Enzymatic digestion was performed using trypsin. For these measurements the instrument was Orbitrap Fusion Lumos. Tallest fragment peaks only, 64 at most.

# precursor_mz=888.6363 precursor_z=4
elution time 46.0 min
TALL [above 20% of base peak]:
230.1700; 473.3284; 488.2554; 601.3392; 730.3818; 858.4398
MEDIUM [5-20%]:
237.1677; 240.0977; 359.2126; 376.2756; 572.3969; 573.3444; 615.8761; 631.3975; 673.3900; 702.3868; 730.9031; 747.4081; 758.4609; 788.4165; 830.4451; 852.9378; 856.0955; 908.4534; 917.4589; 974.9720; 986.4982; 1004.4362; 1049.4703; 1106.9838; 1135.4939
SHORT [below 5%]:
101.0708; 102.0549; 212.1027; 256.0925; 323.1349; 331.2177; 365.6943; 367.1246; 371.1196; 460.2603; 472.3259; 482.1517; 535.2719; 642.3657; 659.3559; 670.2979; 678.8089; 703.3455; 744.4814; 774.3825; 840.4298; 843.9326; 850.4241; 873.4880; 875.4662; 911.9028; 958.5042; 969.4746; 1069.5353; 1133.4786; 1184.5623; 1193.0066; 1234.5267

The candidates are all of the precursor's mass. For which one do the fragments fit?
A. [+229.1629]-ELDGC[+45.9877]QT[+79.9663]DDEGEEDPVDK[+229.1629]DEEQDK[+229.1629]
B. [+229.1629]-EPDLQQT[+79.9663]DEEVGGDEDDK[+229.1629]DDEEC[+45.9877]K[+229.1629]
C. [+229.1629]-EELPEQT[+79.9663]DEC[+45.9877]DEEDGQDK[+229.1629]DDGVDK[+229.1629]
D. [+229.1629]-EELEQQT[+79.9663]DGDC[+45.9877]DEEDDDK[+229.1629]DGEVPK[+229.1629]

[+229.1629]-EELEQQT[+79.9663]DGDC[+45.9877]DEEDDDK[+229.1629]DGEVPK[+229.1629], listed as D. Matched b and y fragment ions: 2 for A, 2 for B, 4 for C and 23 for D.

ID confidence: 99%
Labelled peaks: 101.0708 = imm. Q, 102.0549 = imm. E, 230.1700 = tag ion, 237.1677 = y2^2, 331.2177 = a1, 359.2126 = b1, 376.2756 = y1, 460.2603 = a2, 473.3284 = y2, 488.2554 = b2, 572.3969 = y3, 573.3444 = a3, 601.3392 = b3, 615.8761 = y7^2, 659.3559 = int(K[+229.1629]DGE), 673.3900 = y8^2, 702.3868 = a4, 703.3455 = int(DDDK[+229.1629]), 730.3818 = b4, 730.9031 = y9^2, 758.4609 = y5, 788.4165 = y10^2, 830.4451 = a5, 840.4298 = b5-H2O, 843.9326 = y11-H2O^2, 852.9378 = y11^2, 858.4398 = b5, 873.4880 = y6, 908.4534 = y12-H2O^2, 917.4589 = y12^2, 958.5042 = a6, 969.4746 = b6-NH3, 974.9720 = y13^2, 986.4982 = b6, 1049.4703 = y14^2, 1069.5353 = b7-H3PO4, 1106.9838 = y15^2, 1135.4939 = y16^2, 1184.5623 = b8-H3PO4, 1193.0066 = y17^2, 1234.5267 = y18-H3PO4^2